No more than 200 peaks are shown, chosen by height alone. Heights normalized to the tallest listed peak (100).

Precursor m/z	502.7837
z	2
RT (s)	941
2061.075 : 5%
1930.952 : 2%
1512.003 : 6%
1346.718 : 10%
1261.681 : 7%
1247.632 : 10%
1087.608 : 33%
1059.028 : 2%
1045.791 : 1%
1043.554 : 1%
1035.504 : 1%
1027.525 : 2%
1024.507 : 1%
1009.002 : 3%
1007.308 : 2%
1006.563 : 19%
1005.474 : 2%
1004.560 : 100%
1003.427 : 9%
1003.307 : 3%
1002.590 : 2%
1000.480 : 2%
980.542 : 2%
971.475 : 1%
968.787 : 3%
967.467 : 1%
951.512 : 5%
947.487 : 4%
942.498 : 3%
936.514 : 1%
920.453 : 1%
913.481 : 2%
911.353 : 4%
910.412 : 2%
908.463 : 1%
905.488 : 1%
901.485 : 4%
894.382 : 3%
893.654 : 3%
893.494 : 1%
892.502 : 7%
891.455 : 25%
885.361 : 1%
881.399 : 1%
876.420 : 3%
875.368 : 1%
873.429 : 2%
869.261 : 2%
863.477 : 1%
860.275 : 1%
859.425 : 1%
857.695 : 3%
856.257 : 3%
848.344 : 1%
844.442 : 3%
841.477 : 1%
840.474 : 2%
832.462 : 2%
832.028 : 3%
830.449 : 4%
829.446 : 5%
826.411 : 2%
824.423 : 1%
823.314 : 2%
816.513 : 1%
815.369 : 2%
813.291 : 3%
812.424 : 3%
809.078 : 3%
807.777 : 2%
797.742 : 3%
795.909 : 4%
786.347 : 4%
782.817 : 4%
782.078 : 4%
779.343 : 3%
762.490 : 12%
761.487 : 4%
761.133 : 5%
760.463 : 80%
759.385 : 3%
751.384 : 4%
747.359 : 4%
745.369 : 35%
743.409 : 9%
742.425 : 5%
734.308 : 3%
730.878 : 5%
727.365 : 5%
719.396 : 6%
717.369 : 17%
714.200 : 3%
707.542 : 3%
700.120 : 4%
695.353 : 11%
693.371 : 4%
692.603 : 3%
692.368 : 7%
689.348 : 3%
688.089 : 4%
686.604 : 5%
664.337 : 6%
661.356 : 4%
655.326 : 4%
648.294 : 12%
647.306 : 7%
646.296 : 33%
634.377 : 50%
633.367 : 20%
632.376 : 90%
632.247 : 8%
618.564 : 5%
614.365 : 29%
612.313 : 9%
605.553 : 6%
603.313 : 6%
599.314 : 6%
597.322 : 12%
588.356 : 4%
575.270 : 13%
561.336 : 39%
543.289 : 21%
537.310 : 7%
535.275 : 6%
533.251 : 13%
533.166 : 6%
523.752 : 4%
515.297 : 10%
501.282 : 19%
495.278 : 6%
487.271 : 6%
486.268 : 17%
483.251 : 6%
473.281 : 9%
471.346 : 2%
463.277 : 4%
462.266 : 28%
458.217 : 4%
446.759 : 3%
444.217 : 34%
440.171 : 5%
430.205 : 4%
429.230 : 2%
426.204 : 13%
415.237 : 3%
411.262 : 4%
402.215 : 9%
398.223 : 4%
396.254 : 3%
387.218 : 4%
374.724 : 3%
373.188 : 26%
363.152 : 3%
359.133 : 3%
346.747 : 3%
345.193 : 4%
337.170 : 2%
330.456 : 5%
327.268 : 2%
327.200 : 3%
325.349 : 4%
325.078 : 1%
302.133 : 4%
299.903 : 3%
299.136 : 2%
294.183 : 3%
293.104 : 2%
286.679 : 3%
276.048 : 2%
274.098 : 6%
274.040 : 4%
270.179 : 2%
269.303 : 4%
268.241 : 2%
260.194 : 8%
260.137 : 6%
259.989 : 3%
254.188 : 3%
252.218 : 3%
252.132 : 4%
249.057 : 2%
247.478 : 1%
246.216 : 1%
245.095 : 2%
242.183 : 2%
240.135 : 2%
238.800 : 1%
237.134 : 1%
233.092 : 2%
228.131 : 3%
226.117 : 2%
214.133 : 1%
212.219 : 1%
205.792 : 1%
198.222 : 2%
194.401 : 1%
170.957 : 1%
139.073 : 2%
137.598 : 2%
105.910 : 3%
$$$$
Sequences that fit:
1. [Acetyl]-AMKAVCVLK: firm
PTMs: acetylation on the N-terminus | Elemental formula: C44H81N11O11S2 | Calculated mass: 1003.5558 Da | Matched intensity: 32% | Bond coverage: 6 of 8 | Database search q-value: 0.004 | Species: Mus musculus | Measured neutral mass: 1003.553 Da | Residues the ladder does not order: A1-M2, L8-K9
Fragment ions:
y2-H2O: 242.18
b2: 245.10
y2: 260.19
a3: 345.19
b3: 373.19
int KAVC: 402.22
b4-H2O: 426.20
b4: 444.22
y4: 462.27
a5: 515.30
b5: 543.29
y5: 561.34
y6: 632.38
b6: 646.30
a7: 717.37
b7-H2O: 727.37
b7: 745.37
y7: 760.46

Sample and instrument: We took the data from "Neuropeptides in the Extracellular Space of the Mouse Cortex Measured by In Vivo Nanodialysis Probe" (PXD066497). The sample was prepared from Mus musculus. These are peptides measured without any protease digest. Note that the instrument was timsTOF Pro.